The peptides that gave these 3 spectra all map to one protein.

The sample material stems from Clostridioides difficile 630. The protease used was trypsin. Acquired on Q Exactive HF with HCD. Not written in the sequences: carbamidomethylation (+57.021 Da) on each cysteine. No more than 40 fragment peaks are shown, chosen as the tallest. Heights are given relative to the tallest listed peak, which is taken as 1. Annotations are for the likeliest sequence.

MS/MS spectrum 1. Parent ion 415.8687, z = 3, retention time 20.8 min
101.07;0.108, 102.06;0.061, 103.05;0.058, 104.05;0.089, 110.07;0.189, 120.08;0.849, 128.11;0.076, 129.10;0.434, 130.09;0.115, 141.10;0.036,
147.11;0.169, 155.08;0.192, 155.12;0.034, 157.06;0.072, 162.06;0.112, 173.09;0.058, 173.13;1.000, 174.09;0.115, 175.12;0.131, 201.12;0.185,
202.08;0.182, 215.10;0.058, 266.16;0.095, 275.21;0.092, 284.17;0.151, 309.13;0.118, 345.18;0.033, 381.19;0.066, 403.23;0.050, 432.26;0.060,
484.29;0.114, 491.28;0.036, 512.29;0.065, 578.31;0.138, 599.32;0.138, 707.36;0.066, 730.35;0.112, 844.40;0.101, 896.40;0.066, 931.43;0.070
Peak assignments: 104.05 [immonium M] | 110.07 [immonium H] | 129.10 [y1-H2O] | 130.09 [y1-NH3] | 147.11 [y1] | 173.13 [a2] | 174.09 [int NS-CO] | 201.12 [b2] | 202.08 [int NS] | 266.16 [y2-H2O] | 284.17 [y2] | 484.29 [y4] | 599.32 [y5] | 730.35 [y6] | 844.40 [y7] | 931.43 [y8]
Interpretation: TVNSNMDSLHK 0.99

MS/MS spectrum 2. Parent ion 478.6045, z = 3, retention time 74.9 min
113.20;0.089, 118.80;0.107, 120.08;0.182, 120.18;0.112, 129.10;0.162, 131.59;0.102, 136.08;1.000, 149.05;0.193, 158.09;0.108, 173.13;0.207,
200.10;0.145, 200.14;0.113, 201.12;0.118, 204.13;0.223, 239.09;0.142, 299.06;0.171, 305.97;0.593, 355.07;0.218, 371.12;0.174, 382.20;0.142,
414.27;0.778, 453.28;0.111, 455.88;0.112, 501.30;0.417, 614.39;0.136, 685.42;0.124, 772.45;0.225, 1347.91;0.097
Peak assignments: 129.10 [y1-H2O] | 136.08 [immonium Y] | 173.13 [int SI-CO] | 200.10 [b2] | 201.12 [int SI] | 204.13 [y2] | 382.20 [b4-H2O] | 414.27 [y4] | 501.30 [y5] | 614.39 [y6] | 685.42 [y7] | 772.45 [y8]
Interpretation: AQSIVYSALSPLGK 0.99

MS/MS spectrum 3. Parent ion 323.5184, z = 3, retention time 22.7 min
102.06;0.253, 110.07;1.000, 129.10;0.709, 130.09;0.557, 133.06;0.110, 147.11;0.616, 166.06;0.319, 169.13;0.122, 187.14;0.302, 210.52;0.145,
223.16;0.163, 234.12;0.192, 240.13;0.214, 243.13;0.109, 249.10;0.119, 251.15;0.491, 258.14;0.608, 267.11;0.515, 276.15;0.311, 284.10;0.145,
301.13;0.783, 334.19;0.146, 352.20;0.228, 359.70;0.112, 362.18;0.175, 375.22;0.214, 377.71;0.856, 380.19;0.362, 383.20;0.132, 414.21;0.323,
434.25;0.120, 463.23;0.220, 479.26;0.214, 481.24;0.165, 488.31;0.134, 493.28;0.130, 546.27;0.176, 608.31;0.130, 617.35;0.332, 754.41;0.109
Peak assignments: 102.06 [immonium E] | 110.07 [immonium H] | 129.10 [y1-H2O] | 130.09 [y1-NH3] | 147.11 [y1] | 187.14 [a2] | 223.16 [int IH-CO] | 243.13 [int EL] | 249.10 [int HE-H2O] | 251.15 [int IH] | 258.14 [y2-H2O] | 267.11 [int HE] | 276.15 [y2] | 334.19 [b3-H2O] | 352.20 [b3] | 362.18 [int IHE-H2O] | 375.22 [y3] | 377.71 [y6²⁺] | 380.19 [int IHE] | 434.25 [y7²⁺] | 463.23 [b4-H2O] | 479.26 [int HELV] | 481.24 [b4] | 488.31 [y4] | 493.28 [int IHEL] | 617.35 [y5] | 754.41 [y6]
Interpretation: TIHELVEK 0.99

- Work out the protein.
  Oligopeptidase F (CD630_34890, Q180Y9).

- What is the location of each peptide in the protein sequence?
  TVNSNMDSLHK (271-281), AQSIVYSALSPLGK (317-330), TIHELVEK (464-471).

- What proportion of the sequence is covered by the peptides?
  The peptides include 33 of the 590 residues of the protein (6%).